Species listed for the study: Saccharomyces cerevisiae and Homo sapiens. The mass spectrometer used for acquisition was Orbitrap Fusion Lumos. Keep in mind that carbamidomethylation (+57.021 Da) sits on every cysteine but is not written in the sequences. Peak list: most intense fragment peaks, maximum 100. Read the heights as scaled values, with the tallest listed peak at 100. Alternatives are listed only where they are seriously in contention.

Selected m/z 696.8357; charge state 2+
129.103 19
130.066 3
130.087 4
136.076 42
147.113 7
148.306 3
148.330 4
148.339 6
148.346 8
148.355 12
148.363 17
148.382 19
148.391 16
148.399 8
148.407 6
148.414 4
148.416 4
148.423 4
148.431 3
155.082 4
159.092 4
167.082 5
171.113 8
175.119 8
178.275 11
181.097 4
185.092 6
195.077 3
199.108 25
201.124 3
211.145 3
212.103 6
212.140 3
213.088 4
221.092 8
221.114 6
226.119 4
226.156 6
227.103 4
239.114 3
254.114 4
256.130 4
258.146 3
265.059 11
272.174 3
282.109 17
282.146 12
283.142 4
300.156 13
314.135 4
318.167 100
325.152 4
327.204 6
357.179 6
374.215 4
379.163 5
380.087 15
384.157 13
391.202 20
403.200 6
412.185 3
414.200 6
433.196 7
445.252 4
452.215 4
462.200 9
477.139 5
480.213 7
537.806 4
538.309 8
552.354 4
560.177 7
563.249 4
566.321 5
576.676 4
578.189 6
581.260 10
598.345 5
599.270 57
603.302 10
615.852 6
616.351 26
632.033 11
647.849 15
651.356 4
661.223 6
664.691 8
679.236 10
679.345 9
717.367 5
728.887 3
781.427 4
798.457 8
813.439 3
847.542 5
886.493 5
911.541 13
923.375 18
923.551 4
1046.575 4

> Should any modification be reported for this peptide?
Yes, report phosphorylation on S5 and oxidation on M10.

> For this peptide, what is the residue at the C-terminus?
K, lysine.

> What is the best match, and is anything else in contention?
1. YGYLS[Phospho]LPKPM[Oxidation]K (99%)

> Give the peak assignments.
136.08 -> Y immonium; 616.35 -> y5; 391.20 -> y3; 129.10 -> y1-H2O; 647.85 -> parent-H3PO4^2; 384.16 -> b3; 911.54 -> y8-H3PO4; 679.35 -> b6-H3PO4; 798.46 -> y7-H3PO4; 221.09 -> b2; 147.11 -> y1; 327.20 -> y3-CH4SO; 566.32 -> y10-H3PO4^2; 552.35 -> y5-CH4SO; 130.09 -> y1-NH3; 537.81 -> y9-H3PO4^2

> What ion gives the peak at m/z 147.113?
Peak at m/z 147.113, assigned y1: the last residue (K), charge 1+.

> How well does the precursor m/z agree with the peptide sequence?
Compared with the calculated m/z (696.8353), the error amounts to +0.6 ppm.

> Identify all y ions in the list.
y1, y3 and y5.

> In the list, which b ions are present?
b2 and b3.